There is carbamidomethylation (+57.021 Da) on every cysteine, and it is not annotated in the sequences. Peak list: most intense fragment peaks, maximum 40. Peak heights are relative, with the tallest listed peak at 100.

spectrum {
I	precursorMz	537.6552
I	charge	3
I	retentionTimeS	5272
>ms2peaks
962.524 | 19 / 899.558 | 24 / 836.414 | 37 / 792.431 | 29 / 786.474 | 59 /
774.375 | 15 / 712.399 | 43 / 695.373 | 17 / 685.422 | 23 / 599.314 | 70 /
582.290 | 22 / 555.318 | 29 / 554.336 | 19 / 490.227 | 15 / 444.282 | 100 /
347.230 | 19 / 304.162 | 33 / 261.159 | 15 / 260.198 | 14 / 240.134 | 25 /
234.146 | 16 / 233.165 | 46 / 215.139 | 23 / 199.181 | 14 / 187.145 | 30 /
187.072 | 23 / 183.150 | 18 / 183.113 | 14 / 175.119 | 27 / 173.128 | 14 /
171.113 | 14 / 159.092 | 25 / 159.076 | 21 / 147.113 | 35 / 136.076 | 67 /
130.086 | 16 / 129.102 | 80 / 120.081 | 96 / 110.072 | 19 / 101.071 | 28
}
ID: KNINEIITLQPSLK (confidence 0.99)
Modified residues: none; Elemental formula: C72H127N19O22; Calculated mass: 1609.9403 Da; Mass error: +2.1 ppm; Explained intensity: 48%; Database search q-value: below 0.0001; Protein match: Superoxide dismutase (DPMN_013072, A0A9D4N6P8); Stretches of unproven order: K1-E5, L9-Q10
Matched peaks: {"147.11": "y1", "260.20": "y2", "347.23": "y3", "444.28": "y4", "685.42": "y6", "786.47": "y7", "899.56": "y8", "599.31": "b5", "712.40": "b6", "129.10": "y1-H2O", "130.09": "y1-NH3", "554.34": "y5-H2O", "555.32": "y5-NH3", "582.29": "b5-NH3", "695.37": "b6-NH3", "101.07": "imm. Q"}

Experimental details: The biological material was derived from Dreissena rostriformis bugensis. Experimental condition: material: digestive gland. Proteolysis: trypsin. Source instrument: Q Exactive HF-X.